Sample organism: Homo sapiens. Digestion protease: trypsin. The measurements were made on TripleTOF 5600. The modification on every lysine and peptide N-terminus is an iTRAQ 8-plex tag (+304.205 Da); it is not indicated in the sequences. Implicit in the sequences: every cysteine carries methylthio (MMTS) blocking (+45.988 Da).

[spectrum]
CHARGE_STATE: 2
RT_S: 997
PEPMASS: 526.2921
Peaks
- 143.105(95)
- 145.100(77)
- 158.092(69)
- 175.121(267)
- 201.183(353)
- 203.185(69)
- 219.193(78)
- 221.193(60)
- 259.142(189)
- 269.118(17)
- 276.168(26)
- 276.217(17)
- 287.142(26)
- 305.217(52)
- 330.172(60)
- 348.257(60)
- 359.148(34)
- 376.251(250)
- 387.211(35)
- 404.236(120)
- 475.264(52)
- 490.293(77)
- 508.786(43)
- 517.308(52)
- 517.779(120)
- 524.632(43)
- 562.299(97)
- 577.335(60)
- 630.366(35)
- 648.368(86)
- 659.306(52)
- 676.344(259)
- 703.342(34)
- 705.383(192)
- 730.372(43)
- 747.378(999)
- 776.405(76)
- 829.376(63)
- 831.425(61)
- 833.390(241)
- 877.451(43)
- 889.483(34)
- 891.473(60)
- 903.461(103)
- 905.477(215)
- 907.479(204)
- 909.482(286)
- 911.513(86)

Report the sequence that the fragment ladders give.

Precursor record: m/z 526.2921 | charge 2+ | neutral mass 1050.570 Da.

y series, reading in from the C-terminus, initial value water plus a proton (19.018):
y1 175.121: +156.103 = R
y2 276.168: +101.047 = T
y? 475.264: +199.096 = a gap that may be A + Q (this step gives no order)
y? 562.299: +87.035 = S
y? 676.344: +114.045 = N
What remains between the final y ion and the whole peptide (MH+)? 375.23 = A with the terminal +304.21

b ions: N-terminus first, starting mass one proton (1.007):
b1 376.251: +375.244 = A with the terminal +304.21
b2 490.293: +114.042 = N
b3 577.335: +87.042 = S
b4 648.368: +71.033 = A
b5 705.383: +57.015 = G
b6 776.405: +71.022 = A
b7 877.451: +101.046 = T
Step from the final b ion to the whole peptide (MH+ - H2O): 156.12 = R

Matched to ANSAGATR, 1050.572 Da calc.

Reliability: 0.99
Labelled peaks: 175.121 [y1], 676.344 [y7], 376.251 [b1], 705.383 [b5], 259.142 [y2-17], 517.779 [parent-17^2+], 562.299 [y6], 648.368 [b4], 490.293 [b2], 776.405 [b6], 158.092 [y1-17], 330.172 [y3-17], 348.257 [a1], 577.335 [b3], 475.264 [y5], 659.306 [y7-17], 877.451 [b7], 276.168 [y2]